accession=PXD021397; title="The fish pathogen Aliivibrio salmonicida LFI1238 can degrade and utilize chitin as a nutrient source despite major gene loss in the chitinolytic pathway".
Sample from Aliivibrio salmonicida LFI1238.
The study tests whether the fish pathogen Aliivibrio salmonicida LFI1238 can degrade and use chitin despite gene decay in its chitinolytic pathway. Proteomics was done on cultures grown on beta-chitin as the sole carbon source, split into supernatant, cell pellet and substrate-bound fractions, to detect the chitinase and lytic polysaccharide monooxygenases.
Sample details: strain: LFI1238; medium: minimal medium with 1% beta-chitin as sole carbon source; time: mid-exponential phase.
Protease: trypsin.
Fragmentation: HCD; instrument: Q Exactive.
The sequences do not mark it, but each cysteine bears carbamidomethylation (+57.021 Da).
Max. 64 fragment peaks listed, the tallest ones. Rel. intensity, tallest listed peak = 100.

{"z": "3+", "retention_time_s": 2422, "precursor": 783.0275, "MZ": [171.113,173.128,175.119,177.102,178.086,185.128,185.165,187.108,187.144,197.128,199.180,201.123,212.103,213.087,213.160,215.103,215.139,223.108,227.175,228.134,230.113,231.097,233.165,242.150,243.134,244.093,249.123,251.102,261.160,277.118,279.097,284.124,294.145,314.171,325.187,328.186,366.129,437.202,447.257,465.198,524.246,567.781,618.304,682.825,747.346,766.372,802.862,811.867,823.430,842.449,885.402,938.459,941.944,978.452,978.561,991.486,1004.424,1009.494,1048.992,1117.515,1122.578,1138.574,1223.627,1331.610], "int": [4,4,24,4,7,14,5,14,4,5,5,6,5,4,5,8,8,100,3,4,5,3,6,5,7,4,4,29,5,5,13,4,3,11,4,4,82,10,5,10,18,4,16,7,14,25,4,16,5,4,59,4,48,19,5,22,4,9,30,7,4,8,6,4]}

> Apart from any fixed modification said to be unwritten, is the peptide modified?
No, there is none to report.

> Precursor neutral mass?
It is 2346.061 Da, since (m/z − 1.00728) × 3 gives that value.

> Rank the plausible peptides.
SYDVLFEEETRPDLEGYER
Certainty: 99%
Competing matches: -

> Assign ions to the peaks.
- y1+, 175.12
- int(VL-CO), 185.17
- int(DV-CO), 187.11
- int(PD), 213.09
- int(VL), 213.16
- int(DV), 215.10
- int(LE-CO), 215.14
- a2+, 223.11
- int(ET), 231.10
- int(LF-CO), 233.17
- int(LE), 243.13
- int(FE-CO), 249.12
- b2+, 251.10
- int(LF), 261.16
- int(FE), 277.12
- int(YD), 279.10
- int(DVL), 328.19
- b3+, 366.13
- a4+, 437.20
- b4+, 465.20
- y4+, 524.25
- y9++, 567.78
- y10++, 618.30
- y11++, 682.83
- y12++, 747.35
- y6+, 766.37
- y13-H2O++, 802.86
- y13++, 811.87
- y14++, 885.40
- y15++, 941.94
- y8+, 978.45
- y16++, 991.49
- y17++, 1048.99

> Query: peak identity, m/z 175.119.
m/z 175.119, ion y1+, the last residue (R), charge 1+.

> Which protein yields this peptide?
Phosphoenolpyruvate carboxykinase (ATP) (pckA, B6EGP7), residues 30 to 48.

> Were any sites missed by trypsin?
Missed sites: 0.